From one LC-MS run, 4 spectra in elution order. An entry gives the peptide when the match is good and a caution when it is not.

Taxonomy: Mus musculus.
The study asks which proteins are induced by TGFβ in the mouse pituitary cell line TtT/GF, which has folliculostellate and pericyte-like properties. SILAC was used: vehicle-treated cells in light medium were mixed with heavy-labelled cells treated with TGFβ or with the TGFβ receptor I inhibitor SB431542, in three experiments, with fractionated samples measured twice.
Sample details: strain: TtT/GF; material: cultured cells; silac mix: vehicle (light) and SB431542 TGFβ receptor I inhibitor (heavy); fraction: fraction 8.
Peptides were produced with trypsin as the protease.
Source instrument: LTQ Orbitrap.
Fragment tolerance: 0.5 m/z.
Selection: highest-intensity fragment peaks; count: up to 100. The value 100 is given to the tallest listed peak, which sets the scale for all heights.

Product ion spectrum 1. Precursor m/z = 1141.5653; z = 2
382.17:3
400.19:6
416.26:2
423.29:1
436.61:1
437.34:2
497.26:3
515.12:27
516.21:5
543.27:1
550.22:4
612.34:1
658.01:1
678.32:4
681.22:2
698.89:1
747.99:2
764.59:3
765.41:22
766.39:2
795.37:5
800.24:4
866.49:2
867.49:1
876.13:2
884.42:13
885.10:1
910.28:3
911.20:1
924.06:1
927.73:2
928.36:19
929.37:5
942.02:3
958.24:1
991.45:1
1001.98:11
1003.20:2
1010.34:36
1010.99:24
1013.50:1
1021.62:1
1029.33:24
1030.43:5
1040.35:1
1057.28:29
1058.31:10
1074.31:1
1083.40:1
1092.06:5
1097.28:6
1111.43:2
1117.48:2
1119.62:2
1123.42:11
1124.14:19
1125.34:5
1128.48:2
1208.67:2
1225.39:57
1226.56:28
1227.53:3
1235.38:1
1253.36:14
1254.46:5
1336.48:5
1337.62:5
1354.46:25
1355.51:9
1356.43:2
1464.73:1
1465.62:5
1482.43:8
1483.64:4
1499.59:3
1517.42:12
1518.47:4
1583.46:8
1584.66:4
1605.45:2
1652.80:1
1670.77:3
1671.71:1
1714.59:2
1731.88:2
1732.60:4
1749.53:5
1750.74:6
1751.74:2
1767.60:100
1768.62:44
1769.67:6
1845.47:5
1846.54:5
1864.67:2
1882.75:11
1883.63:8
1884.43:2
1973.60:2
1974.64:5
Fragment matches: 550.22 is y4+; 678.32 is y5+ +Q; 765.41 is y6+ +S; 1029.33 is y8+ +TY; 1225.39 is y10+ +PV; 1482.43 is y12+ +QE; 1583.46 is y13+ +T; 1670.77 is y14+ +S; 1767.60 is y15+ +P; 884.42 is y15++; 1882.75 is y16+ +D; 942.02 is y16++; 1010.34 is y17++ +H; 1092.06 is y18++ +Y; 400.19 is b3+ +VYH; 515.12 is b4+ +D; 800.24 is b7+ +PST; 1057.28 is b9+ +QE; 1253.36 is b11+ +PV; 1517.42 is b13+ +TY; 1732.60 is b15+ +SQ; 1845.47 is b16+ +L; 1973.60 is b17+ +Q; 1111.43 is y9-NH3+; 1465.62 is y12-NH3+; 1750.74 is y15-NH3+; 382.17 is b3-H2O+; 1499.59 is b13-H2O+; 928.36 is y7+ or b8+; 1354.46 is y11+ or b12+; 516.21 is b4+ 13C; 766.39 is y6+ 13C; 1030.43 is y8+ 13C; 1058.31 is b9+ 13C; 1226.56 is y10+ 13C; 1254.46 is b11+ 13C; 1518.47 is b13+ 13C; 1671.71 is y14+ 13C; 1751.74 is y15-NH3+ 13C; 1768.62 is y15+ 13C; 1846.54 is b16+ 13C; 1883.63 is y16+ 13C
Potential peptides: {"VYHDPSTQEPVTYSQLQQR(+6)": 0.99}

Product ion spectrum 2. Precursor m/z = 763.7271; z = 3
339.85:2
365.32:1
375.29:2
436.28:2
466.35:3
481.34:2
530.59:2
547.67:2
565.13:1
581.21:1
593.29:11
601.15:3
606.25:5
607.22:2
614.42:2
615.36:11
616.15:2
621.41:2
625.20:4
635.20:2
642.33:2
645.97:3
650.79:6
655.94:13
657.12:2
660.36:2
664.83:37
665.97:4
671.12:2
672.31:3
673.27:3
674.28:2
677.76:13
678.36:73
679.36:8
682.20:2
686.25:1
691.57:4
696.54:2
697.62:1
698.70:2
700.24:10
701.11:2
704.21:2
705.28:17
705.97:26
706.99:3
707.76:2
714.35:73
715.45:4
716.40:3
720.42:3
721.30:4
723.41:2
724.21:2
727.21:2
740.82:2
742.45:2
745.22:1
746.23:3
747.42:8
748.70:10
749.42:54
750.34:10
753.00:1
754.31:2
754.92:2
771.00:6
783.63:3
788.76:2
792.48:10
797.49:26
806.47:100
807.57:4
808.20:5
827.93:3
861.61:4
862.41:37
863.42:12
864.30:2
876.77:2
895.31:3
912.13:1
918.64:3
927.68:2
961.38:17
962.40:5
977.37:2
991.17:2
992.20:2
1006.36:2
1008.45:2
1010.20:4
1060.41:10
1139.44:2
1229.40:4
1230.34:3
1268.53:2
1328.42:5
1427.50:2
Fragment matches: 466.35 is y4+; 678.36 is y6+ +PD; 749.42 is y7+ +A; 375.29 is y7++; 862.41 is y8+ +I; 961.38 is y9+ +V; 481.34 is y9++; 1060.41 is y10+ +V; 748.70 is y14++; 792.48 is y15++ +S; 827.93 is y16++ +A; 1229.40 is b12+; 615.36 is b12++; 1328.42 is b13+ +V; 664.83 is b13++; 1427.50 is b14+ +V; 714.35 is b14++; 771.00 is b15++ +I; 806.47 is b16++ +A; 1006.36 is b20++; 655.94 is b13-H2O++; 705.28 is b14-H2O++; 797.49 is b16-H2O++; 679.36 is y6+ 13C; 750.34 is y7+ 13C; 962.40 is y9+ 13C; 1230.34 is b12+ 13C
Potential peptides: {"SGYQQAASEHGLVVIAPDTSPR(+6)": 0.99}

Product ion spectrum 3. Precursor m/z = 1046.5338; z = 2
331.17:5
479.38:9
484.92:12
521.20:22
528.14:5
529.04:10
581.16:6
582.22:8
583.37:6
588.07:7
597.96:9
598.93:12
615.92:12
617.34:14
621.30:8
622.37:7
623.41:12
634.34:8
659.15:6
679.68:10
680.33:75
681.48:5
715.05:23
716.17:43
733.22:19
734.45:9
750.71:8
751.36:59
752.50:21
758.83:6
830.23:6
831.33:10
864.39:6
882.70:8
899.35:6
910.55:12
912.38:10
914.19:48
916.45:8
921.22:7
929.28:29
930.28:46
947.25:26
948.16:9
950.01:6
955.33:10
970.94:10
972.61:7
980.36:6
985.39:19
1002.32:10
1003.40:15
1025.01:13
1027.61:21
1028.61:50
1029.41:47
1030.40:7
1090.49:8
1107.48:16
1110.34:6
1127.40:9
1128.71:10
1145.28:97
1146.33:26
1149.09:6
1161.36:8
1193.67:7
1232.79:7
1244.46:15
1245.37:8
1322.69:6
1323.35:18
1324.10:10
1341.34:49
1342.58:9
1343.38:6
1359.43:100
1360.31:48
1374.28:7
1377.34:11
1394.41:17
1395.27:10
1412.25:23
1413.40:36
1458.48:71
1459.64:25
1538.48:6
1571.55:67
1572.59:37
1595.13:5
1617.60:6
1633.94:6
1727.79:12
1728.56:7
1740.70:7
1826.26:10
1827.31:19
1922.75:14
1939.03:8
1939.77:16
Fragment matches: 751.36 is y8+; 914.19 is y9+ +Y; 985.39 is y10+ +A; 1145.28 is y11+ +C(cam); 1244.46 is y12+ +V; 1359.43 is y13+ +D; 1458.48 is y14+ +V; 1571.55 is y15+ +L; 521.20 is b5+; 634.34 is b6+ +L; 733.22 is b7+ +V; 947.25 is b9+ +DV; 1107.48 is b10+ +C(cam); 1341.34 is b12+ +AY; 1412.25 is b13+ +A; 1727.79 is b17+; 1939.77 is b19+ +VL; 1127.40 is y11-H2O+; 615.92 is b6-H2O+; 715.05 is b7-H2O+; 716.17 is b7-NH3+; 830.23 is b8-H2O+; 831.33 is b8-NH3+; 930.28 is b9-NH3+; 1161.36 is b11-NH3+; 1323.35 is b12-H2O+; 1394.41 is b13-H2O+; 1538.48 is b15-H2O+; 1922.75 is b19-NH3+; 680.33 is y7+ or y13++; 929.28 is b9-H2O+ or y18++; 752.50 is y8+ 13C; 948.16 is b9+ 13C; 1146.33 is y11+ 13C; 1245.37 is y12+ 13C; 1360.31 is y13+ 13C; 1395.27 is b13-H2O+ 13C; 1459.64 is y14+ 13C; 1572.59 is y15+ 13C
Potential peptides: {"SFANTLVDVC(cam)AYAGSGNVLK(+6)": 0.99}

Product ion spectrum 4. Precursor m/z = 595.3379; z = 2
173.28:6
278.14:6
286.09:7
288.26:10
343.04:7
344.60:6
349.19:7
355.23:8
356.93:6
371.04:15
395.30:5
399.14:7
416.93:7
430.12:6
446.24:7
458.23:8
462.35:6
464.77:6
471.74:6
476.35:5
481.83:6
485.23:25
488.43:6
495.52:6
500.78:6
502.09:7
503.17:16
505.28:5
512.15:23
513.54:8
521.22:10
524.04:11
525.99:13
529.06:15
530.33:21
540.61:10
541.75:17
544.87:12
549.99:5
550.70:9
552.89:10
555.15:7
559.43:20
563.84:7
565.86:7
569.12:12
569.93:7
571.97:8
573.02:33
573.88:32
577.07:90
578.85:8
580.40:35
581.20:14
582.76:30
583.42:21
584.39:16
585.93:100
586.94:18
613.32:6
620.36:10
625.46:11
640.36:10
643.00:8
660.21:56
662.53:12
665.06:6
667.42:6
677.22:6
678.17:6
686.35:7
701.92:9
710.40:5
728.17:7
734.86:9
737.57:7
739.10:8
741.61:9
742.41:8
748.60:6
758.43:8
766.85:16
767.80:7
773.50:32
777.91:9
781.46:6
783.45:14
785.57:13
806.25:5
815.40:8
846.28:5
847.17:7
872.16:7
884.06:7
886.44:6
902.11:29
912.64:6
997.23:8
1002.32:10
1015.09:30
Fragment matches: 773.50 is y8+; 544.87 is y10++ +WE; 288.26 is b2+ +TW; 846.28 is b8+; 485.23 is y5-NH3+; 399.14 is b3-H2O+; 585.93 is p-H2O++
Potential peptides: {"TWESALTGGK(+6)K(+6)": 0.35}